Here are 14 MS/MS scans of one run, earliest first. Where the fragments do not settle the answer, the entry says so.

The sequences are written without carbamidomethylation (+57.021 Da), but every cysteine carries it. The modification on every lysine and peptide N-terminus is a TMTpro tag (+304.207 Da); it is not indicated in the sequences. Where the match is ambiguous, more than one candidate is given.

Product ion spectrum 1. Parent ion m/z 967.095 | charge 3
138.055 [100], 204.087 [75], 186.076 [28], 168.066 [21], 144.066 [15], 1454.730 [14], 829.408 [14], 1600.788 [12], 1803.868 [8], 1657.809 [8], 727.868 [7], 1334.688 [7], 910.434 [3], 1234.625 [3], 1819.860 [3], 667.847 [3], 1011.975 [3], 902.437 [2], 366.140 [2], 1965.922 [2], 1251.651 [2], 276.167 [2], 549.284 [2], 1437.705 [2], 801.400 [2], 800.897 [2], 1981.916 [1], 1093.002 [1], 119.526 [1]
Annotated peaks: 276.17 (y2), 549.28 (b2), 138.06 (ox HexNAc fragment), 144.07 (ox HexNAc fragment), 168.07 (ox HexNAc-2H2O), 186.08 (ox HexNAc-H2O), 204.09 (ox HexNAc), 366.14 (ox HexHexNAc), 727.87 (Y1²⁺), 800.90 (Y1+Fuc²⁺), 829.41 (Y2²⁺), 902.44 (Y2+Fuc²⁺), 910.43 (Y3²⁺), 1251.65 (Y0), 1454.73 (Y1), 1600.79 (Y1+Fuc), 1657.81 (Y2), 1803.87 (Y2+Fuc), 1819.86 (Y3), 1981.92 (Y4), 801.40 (Y1+Fuc²⁺+i)
Possible peptides: {"EDALN[Glycan:HexNAc5Hex3Fuc1]ETR": "good, 90%"}

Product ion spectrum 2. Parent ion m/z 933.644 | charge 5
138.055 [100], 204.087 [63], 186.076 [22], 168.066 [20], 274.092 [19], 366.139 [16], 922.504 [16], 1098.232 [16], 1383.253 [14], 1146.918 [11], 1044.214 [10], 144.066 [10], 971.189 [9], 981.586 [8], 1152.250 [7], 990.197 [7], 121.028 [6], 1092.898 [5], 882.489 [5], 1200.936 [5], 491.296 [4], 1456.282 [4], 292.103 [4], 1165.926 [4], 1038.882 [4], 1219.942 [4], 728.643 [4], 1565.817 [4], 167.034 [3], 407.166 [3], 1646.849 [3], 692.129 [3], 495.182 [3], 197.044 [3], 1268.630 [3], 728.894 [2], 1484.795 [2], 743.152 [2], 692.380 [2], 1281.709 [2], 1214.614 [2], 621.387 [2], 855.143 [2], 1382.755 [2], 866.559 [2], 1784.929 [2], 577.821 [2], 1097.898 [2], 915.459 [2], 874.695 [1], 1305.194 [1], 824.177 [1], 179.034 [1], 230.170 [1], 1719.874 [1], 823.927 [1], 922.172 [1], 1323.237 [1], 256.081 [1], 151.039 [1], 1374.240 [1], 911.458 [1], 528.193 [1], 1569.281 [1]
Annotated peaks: 577.82 (y7²⁺), 866.56 (b2), 981.59 (b3), 491.30 (b3²⁺), 138.06 (ox HexNAc fragment), 144.07 (ox HexNAc fragment), 168.07 (ox HexNAc-2H2O), 186.08 (ox HexNAc-H2O), 204.09 (ox HexNAc), 274.09 (ox NeuAc-H2O), 292.10 (ox NeuAc), 366.14 (ox HexHexNAc), 528.19 (ox Hex2HexNAc), 692.13 (Y1⁴⁺), 728.64 (Y1+Fuc⁴⁺), 823.93 (Y4⁴⁺), 922.50 (Y1³⁺), 971.19 (Y1+Fuc³⁺), 990.20 (Y2³⁺), 1038.88 (Y2+Fuc³⁺), 1044.21 (Y3³⁺), 1098.23 (Y4³⁺), 1152.25 (Y5³⁺), 1281.71 (Y0²⁺), 1383.25 (Y1²⁺), 1456.28 (Y1+Fuc²⁺), 1484.80 (Y2²⁺), 1565.82 (Y3²⁺), 1646.85 (Y4²⁺), 692.38 (Y1⁴⁺+i), 728.89 (Y1+Fuc⁴⁺+i), 824.18 (Y4⁴⁺+i)
Possible peptides: {"KEDALN[Glycan:HexNAc5Hex4Fuc1NeuAc1]ETRESETK as its M+1 isotope": "good, 90%"}

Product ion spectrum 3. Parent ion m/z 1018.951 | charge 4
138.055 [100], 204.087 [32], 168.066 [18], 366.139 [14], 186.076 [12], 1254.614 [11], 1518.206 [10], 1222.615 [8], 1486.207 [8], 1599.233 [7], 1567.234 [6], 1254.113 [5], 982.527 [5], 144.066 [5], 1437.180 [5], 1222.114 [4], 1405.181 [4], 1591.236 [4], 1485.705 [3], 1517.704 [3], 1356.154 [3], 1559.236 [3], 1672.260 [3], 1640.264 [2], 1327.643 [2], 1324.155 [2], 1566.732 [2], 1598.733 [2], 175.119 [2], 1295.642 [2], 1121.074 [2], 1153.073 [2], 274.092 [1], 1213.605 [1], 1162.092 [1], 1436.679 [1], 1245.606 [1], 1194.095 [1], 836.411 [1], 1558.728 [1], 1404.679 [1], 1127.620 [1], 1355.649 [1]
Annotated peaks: -
Possible peptides: none found

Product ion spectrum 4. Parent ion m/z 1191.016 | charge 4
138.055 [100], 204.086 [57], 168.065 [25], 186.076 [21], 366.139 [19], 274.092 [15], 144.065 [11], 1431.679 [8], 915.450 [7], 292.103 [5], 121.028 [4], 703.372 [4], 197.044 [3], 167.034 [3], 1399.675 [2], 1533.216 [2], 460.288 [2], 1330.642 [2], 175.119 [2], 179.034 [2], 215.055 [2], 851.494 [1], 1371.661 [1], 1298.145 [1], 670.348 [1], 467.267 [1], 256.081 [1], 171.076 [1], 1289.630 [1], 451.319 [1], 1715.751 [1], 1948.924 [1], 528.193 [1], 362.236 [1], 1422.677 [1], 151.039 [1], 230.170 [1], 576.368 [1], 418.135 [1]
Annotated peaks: 175.12 (y1), 460.29 (y4), 703.37 (y6), 915.45 (y8), 362.24 (b1), 576.37 (b3), 851.49 (b5), 138.06 (ox HexNAc fragment), 144.07 (ox HexNAc fragment), 168.07 (ox HexNAc-2H2O), 186.08 (ox HexNAc-H2O), 204.09 (ox HexNAc), 366.14 (ox HexHexNAc), 528.19 (ox Hex2HexNAc), 1431.68 (Y1²⁺), 1533.22 (Y2²⁺)
Possible peptides: {"GLTFQQNASSM[Oxidation]CVPDQDTAIR with an N-glycan of about 2102 Da, composition not settled": "good, 90%"}

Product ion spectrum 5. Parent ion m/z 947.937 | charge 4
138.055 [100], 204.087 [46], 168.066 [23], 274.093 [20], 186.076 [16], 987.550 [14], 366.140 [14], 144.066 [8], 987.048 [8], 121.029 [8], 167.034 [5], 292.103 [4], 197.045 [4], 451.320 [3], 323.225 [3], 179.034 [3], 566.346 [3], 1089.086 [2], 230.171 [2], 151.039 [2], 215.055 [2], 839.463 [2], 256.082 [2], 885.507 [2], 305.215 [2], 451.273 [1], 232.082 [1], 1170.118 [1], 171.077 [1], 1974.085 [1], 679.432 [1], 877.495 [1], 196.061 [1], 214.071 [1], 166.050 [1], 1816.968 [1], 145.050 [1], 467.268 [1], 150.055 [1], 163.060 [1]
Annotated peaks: 451.32 (y1), 566.35 (y2), 679.43 (y3), 839.46 (y4), 138.06 (ox HexNAc fragment), 144.07 (ox HexNAc fragment), 168.07 (ox HexNAc-2H2O), 186.08 (ox HexNAc-H2O), 204.09 (ox HexNAc), 274.09 (ox NeuAc-H2O), 292.10 (ox NeuAc), 366.14 (ox HexHexNAc), 885.51 (Y0²⁺), 987.05 (Y1²⁺), 305.22 (whole tag), 987.55 (Y1²⁺+i)
Possible peptides: {"NVTAQICIDK carrying about 2019 Da of N-glycan of unsettled composition": "good, 90%"}

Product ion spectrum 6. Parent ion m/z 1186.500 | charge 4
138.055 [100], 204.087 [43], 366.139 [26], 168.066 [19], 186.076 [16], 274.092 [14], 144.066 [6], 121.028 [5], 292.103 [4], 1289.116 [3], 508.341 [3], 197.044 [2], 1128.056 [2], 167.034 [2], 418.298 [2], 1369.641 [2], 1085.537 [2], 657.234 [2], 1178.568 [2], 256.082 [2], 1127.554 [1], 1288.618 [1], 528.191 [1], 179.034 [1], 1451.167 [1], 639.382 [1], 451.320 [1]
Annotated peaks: 451.32 (y1), 508.34 (y2), 639.38 (y3), 418.30 (b1), 138.06 (ox HexNAc fragment), 144.07 (ox HexNAc fragment), 168.07 (ox HexNAc-2H2O), 186.08 (ox HexNAc-H2O), 204.09 (ox HexNAc), 274.09 (ox NeuAc-H2O), 292.10 (ox NeuAc), 366.14 (ox HexHexNAc), 528.19 (ox Hex2HexNAc), 657.23 (ox HexHexNAcNeuAc), 1085.54 (Y0²⁺), 1288.62 (Y2²⁺), 1369.64 (Y3²⁺), 1289.12 (Y2²⁺+i)
Possible peptides: {"ISEENETTCYMGK plus an N-glycan near 2571 Da; its composition is open, taking the precursor as the M+2 isotope peak": "good, 90%"}

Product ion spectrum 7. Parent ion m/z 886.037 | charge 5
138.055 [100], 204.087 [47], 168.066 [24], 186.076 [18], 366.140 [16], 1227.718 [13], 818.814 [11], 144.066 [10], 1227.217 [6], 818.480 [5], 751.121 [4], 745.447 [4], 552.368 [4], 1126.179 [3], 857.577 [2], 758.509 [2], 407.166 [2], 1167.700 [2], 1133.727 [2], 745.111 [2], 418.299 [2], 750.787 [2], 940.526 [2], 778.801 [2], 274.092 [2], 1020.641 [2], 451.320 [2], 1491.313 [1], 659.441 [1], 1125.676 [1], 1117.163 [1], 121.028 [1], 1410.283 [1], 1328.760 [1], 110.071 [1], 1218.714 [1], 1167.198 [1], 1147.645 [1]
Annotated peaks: 451.32 (y1), 552.37 (y2), 418.30 (b1), 659.44 (b3), 758.51 (b4), 857.58 (b5), 1020.64 (b6), 1133.73 (b7), 138.06 (ox HexNAc fragment), 144.07 (ox HexNAc fragment), 168.07 (ox HexNAc-2H2O), 186.08 (ox HexNAc-H2O), 204.09 (ox HexNAc), 366.14 (ox HexHexNAc), 750.79 (Y0³⁺), 818.48 (Y1³⁺), 1125.68 (Y0²⁺), 1227.22 (Y1²⁺), 1328.76 (Y2²⁺), 110.07 (imm. H), 751.12 (Y0³⁺+i), 818.81 (Y1³⁺+i), 1126.18 (Y0²⁺+i), 1227.72 (Y1²⁺+i)
Possible peptides: {"LLQVVYLHSNNITK plus an N-glycan near 2175 Da; its composition is open, taking the precursor as the M+1 isotope peak": "good, 90%"}

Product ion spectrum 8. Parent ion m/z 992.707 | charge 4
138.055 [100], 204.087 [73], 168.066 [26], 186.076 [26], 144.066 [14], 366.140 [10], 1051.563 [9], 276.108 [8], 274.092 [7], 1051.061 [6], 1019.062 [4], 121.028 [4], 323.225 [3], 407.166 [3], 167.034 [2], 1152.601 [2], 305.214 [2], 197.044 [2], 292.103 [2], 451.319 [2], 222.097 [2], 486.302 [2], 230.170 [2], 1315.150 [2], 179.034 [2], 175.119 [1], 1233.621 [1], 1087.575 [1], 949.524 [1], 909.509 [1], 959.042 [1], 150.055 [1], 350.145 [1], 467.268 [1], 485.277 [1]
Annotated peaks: 175.12 (y1), 486.30 (y4), 1152.60 (b8), 138.06 (ox HexNAc fragment), 144.07 (ox HexNAc fragment), 168.07 (ox HexNAc-2H2O), 186.08 (ox HexNAc-H2O), 204.09 (ox HexNAc), 366.14 (ox HexHexNAc), 949.52 (Y0²⁺), 1051.06 (Y1²⁺), 1233.62 (Y3²⁺), 305.21 (whole tag), 1051.56 (Y1²⁺+i)
Possible peptides: {"M[Oxidation]IENGSLSFLPTLR plus an N-glycan near 2070 Da; its composition is open": "good, 90%"}

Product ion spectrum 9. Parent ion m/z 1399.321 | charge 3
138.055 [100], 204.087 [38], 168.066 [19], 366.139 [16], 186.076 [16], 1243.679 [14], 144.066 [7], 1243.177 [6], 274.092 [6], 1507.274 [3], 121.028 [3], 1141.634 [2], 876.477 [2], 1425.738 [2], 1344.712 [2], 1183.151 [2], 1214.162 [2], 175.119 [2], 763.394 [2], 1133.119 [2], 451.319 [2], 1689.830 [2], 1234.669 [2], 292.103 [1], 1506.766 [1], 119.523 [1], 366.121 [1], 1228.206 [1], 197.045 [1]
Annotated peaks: -
Possible peptides: unidentified

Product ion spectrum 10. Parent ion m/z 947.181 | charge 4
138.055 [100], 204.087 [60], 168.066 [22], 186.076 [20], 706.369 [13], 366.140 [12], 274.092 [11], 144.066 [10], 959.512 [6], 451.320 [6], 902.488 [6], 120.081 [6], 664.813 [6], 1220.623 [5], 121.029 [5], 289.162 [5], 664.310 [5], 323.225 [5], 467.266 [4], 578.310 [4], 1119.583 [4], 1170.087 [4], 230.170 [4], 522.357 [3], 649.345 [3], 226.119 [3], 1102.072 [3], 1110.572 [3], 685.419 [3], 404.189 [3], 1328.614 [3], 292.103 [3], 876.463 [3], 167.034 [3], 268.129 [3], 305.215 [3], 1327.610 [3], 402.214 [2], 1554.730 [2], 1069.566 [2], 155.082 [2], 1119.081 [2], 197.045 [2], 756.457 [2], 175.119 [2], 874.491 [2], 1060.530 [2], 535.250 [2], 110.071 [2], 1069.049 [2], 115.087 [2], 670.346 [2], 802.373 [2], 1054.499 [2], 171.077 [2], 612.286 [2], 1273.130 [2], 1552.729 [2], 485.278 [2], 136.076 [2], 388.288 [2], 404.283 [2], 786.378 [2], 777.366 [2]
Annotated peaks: 451.32 (y1), 522.36 (y2), 685.42 (y3), 756.46 (y4), 404.28 (b1), 876.46 (b5), 138.06 (ox HexNAc fragment), 144.07 (ox HexNAc fragment), 168.07 (ox HexNAc-2H2O), 186.08 (ox HexNAc-H2O), 204.09 (ox HexNAc), 274.09 (ox NeuAc-H2O), 292.10 (ox NeuAc), 366.14 (ox HexHexNAc), 1119.08 (Y0²⁺), 1220.62 (Y1²⁺), 120.08 (imm. F), 136.08 (imm. Y), 305.22 (whole tag), 1119.58 (Y0²⁺+i)
Possible peptides: {"VDLEDFEN[Glycan:HexNAc3Hex4NeuAc1]NTAYAK": "good, 90%"}

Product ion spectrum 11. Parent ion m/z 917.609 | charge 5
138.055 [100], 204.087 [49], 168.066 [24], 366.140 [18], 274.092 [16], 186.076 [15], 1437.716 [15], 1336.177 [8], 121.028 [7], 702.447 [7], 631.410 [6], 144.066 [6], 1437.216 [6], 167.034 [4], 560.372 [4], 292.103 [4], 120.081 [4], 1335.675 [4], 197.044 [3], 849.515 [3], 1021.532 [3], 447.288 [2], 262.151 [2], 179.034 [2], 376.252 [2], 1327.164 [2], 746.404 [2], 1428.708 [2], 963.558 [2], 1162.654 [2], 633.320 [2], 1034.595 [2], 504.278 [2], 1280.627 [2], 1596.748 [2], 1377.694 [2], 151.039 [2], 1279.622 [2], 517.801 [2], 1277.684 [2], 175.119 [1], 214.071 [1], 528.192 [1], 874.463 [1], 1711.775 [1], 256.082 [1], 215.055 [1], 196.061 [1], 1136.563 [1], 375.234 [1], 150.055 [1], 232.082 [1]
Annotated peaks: -
Possible peptides: no confident match

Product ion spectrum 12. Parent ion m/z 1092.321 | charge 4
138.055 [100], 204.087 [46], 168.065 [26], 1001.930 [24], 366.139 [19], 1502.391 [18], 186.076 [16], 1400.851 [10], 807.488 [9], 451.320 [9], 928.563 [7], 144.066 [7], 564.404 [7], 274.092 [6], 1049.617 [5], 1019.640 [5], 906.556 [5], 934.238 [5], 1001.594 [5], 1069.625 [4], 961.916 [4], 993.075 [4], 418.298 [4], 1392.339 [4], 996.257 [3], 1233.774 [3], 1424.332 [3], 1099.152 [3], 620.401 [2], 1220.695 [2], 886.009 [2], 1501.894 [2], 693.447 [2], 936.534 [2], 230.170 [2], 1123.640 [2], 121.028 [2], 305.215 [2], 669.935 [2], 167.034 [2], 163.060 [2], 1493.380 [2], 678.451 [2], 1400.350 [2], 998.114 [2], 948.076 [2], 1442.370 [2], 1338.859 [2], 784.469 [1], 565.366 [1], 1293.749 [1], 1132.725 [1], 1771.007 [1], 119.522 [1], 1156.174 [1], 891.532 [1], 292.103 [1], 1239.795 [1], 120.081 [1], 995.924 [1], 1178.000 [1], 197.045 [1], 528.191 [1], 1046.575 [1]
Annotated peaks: 451.32 (y1), 564.40 (y2), 693.45 (y3), 807.49 (y4), 906.56 (y5), 1019.64 (y6), 1132.73 (y7), 1233.77 (y8), 418.30 (b1), 565.37 (b2), 678.45 (b3), 1239.80 (b5), 620.40 (b5²⁺), 1338.86 (b6), 669.94 (b6²⁺), 784.47 (b8²⁺), 891.53 (b10²⁺), 948.08 (b11²⁺), 138.06 (ox HexNAc fragment), 144.07 (ox HexNAc fragment), 168.07 (ox HexNAc-2H2O), 186.08 (ox HexNAc-H2O), 204.09 (ox HexNAc), 366.14 (ox HexHexNAc), 528.19 (ox Hex2HexNAc), 934.24 (Y0³⁺), 1001.93 (Y1³⁺), 1069.63 (Y2³⁺), 1123.64 (Y3³⁺), 1400.85 (Y0²⁺), 1502.39 (Y1²⁺), 120.08 (imm. F), 305.22 (whole tag)
Possible peptides: {"IFLKEVNDTLLVNELK carrying about 1566 Da of N-glycan of unsettled composition": "good, 90%"}

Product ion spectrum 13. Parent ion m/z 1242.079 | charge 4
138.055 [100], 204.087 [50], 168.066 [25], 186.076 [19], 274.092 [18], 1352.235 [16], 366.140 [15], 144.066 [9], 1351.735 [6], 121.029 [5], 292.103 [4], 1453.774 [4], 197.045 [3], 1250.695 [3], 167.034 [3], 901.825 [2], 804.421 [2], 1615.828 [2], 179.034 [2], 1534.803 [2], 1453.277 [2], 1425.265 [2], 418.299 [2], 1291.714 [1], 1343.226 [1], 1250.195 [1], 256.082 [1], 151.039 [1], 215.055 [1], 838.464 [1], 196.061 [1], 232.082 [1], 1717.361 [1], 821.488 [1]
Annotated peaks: -
Possible peptides: unidentified

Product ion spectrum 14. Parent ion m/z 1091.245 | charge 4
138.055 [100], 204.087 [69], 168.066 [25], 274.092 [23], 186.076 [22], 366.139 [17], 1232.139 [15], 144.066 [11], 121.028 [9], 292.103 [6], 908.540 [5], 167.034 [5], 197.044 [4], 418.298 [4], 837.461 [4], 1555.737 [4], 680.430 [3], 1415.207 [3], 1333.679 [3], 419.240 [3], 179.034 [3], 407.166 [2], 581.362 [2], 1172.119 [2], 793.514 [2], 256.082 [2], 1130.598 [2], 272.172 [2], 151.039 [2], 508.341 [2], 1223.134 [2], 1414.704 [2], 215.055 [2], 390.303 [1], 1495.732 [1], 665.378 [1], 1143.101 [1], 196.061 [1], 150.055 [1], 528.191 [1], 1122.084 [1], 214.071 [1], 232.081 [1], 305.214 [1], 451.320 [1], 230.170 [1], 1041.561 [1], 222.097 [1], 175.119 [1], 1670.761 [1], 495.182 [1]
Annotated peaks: 175.12 (y1), 272.17 (y2), 419.24 (y3), 665.38 (y5), 837.46 (y7), 418.30 (b1), 581.36 (b2), 680.43 (b3), 793.51 (b4), 908.54 (b5), 390.30 (a1), 138.06 (ox HexNAc fragment), 144.07 (ox HexNAc fragment), 168.07 (ox HexNAc-2H2O), 186.08 (ox HexNAc-H2O), 204.09 (ox HexNAc), 366.14 (ox HexHexNAc), 528.19 (ox Hex2HexNAc), 1130.60 (Y0²⁺), 1232.14 (Y1²⁺), 1333.68 (Y2²⁺), 1414.70 (Y3²⁺), 1495.73 (Y4²⁺), 305.21 (whole tag), 1415.21 (Y3²⁺+i)
Possible peptides: {"IYVLDGTQNDTAFVFPR plus an N-glycan near 2102 Da; its composition is open": "good, 90%"}

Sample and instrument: Sample species: Homo sapiens. Guanidine HCl extracts of valve leaflets; reduction, alkylation, trypsin/LysC digestion, C18 cleanup, TMTpro 16plex labelling, HILIC-Z glycopeptide enrichment into 16 fractions; nanoLC C18 on Orbitrap Ascend with HCD-alt-EThcD. Sample conditions: material: aortic valve leaflet; extract: guanidine HCl extract, glycopeptide enriched (HILIC-Z); multiplexed groups: control valve, noncalcified and calcified regions of diseased valve, pooled reference. Cleaved with trypsin. These are HCD spectra acquired on Orbitrap Ascend.